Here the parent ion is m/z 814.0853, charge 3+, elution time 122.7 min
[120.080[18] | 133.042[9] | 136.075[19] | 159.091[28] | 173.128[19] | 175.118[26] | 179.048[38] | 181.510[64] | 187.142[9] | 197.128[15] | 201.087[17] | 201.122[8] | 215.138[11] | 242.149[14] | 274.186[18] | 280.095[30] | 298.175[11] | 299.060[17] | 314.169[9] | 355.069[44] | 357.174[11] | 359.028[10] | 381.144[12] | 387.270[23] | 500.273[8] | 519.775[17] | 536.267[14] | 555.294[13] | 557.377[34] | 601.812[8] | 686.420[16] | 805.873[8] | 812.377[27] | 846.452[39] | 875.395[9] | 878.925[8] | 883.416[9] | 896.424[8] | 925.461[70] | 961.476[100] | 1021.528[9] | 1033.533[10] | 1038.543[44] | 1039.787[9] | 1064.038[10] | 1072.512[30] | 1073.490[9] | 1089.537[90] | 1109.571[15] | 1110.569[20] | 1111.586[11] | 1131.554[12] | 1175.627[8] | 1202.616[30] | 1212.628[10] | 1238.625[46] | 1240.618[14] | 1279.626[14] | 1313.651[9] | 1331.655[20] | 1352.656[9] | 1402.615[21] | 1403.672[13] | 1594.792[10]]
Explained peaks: 175.118 -> y1 +R; 274.186 -> y2 +V; 387.270 -> y3 +I; 557.377 -> y5 +GL; 686.420 -> y6 +E; 846.452 -> y7 +C[Carbamidomethyl]; 961.476 -> y8 +D; 1089.537 -> y9 +Q; 1202.616 -> y10 +L; 601.812 -> y10++; 1331.655 -> y11 +E; 812.377 -> b7; 925.461 -> b8 +L; 1038.543 -> b9 +I; 519.775 -> b9++; 1109.571 -> b10 +A; 555.294 -> b10++; 1238.625 -> b11 +E; 1594.792 -> b14 +LQD; 1072.512 -> y9-NH3; 536.267 -> y9-H2O++; 1313.651 -> y11-H2O; 173.128 -> internal LS-CO; 201.087 -> internal AE; 201.122 -> internal LS; 242.149 -> internal LQ; 314.169 -> internal IAE; 357.174 -> internal LQD; 500.273 -> internal KEEL; 133.042 -> immonium C(cam); 1110.569 -> b10 M+1
Candidate peptides:
* [Gln->pyro-Glu]-QNLSKEELIAELQDC[Carbamidomethyl]EGLIVR 99%
Theoretical neutral mass: 2439.2315 Da; Cleavages seen: 13 of 20; Taxon: Homo sapiens; Measured neutral mass: 2439.234 Da

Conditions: The sample analysed here came from Homo sapiens. The sample: strain: HEK293T; material: cells; genotype: overexpression of FLAG-tagged LARS; extract: anti-FLAG affinity purification, in-gel digest of LARS band. Digestion of the proteins employed trypsin. The experiment used Orbitrap Eclipse as its mass spectrometer.